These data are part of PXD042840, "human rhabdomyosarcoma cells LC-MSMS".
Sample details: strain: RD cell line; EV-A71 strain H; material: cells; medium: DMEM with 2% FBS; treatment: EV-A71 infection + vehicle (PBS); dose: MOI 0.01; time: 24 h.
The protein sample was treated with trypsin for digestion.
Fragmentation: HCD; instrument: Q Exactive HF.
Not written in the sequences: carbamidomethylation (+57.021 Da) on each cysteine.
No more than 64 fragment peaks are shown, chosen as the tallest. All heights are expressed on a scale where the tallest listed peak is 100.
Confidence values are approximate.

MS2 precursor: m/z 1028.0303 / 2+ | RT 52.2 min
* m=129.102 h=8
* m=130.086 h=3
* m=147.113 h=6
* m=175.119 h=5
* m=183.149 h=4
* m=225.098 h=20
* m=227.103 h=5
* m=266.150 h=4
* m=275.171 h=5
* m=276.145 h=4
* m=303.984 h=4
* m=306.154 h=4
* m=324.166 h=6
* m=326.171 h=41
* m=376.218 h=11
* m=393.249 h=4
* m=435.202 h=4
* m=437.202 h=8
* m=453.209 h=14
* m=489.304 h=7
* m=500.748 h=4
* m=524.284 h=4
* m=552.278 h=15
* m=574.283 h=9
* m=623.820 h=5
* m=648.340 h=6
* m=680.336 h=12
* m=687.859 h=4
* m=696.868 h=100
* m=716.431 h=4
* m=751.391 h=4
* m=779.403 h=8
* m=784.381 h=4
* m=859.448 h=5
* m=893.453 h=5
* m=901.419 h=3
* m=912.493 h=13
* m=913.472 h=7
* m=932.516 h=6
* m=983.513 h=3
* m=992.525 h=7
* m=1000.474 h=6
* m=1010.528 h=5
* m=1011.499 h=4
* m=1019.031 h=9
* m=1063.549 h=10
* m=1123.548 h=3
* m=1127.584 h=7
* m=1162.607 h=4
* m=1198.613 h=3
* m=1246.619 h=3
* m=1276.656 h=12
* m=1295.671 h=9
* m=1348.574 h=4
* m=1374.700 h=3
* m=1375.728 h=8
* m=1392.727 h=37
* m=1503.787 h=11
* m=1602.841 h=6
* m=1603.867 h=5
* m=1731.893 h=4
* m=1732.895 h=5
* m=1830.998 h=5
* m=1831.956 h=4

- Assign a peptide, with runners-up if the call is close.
  1. HSVEVQVNVMSENILTGAK: high, 99%

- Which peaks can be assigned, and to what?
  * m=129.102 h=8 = y1-H2O
* m=130.086 h=3 = y1-NH3
* m=147.113 h=6 = y1
* m=175.119 h=5 = ?
* m=183.149 h=4 = ?
* m=225.098 h=20 = b2
* m=227.103 h=5 = ?
* m=266.150 h=4 = ?
* m=275.171 h=5 = y3
* m=276.145 h=4 = ?
* m=303.984 h=4 = ?
* m=306.154 h=4 = b3-H2O
* m=324.166 h=6 = b3
* m=326.171 h=41 = ?
* m=376.218 h=11 = y4
* m=393.249 h=4 = ?
* m=435.202 h=4 = b4-H2O
* m=437.202 h=8 = ?
* m=453.209 h=14 = b4
* m=489.304 h=7 = y5
* m=500.748 h=4 = ?
* m=524.284 h=4 = a5
* m=552.278 h=15 = b5
* m=574.283 h=9 = ?
* m=623.820 h=5 = ?
* m=648.340 h=6 = ?
* m=680.336 h=12 = b6
* m=687.859 h=4 = ?
* m=696.868 h=100 = ?
* m=716.431 h=4 = y7
* m=751.391 h=4 = ?
* m=779.403 h=8 = b7
* m=784.381 h=4 = ?
* m=859.448 h=5 = ?
* m=893.453 h=5 = b8
* m=901.419 h=3 = ?
* m=912.493 h=13 = ?
* m=913.472 h=7 = ?
* m=932.516 h=6 = y9
* m=983.513 h=3 = ?
* m=992.525 h=7 = b9
* m=1000.474 h=6 = ?
* m=1010.528 h=5 = ?
* m=1011.499 h=4 = ?
* m=1019.031 h=9 = parent-H2O(2+)
* m=1063.549 h=10 = y10
* m=1123.548 h=3 = b10
* m=1127.584 h=7 = ?
* m=1162.607 h=4 = y11
* m=1198.613 h=3 = ?
* m=1246.619 h=3 = ?
* m=1276.656 h=12 = y12
* m=1295.671 h=9 = ?
* m=1348.574 h=4 = ?
* m=1374.700 h=3 = ?
* m=1375.728 h=8 = y13
* m=1392.727 h=37 = ?
* m=1503.787 h=11 = y14
* m=1602.841 h=6 = y15
* m=1603.867 h=5 = ?
* m=1731.893 h=4 = y16
* m=1732.895 h=5 = y16 iso1
* m=1830.998 h=5 = ?
* m=1831.956 h=4 = ?

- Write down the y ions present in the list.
  y1, y3, y4, y5, y7, y9, y10, y11, y12, y13, y14, y15 and y16.

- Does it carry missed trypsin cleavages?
  There are none.

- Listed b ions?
  b2, b3, b4, b5, b6, b7, b8, b9 and b10.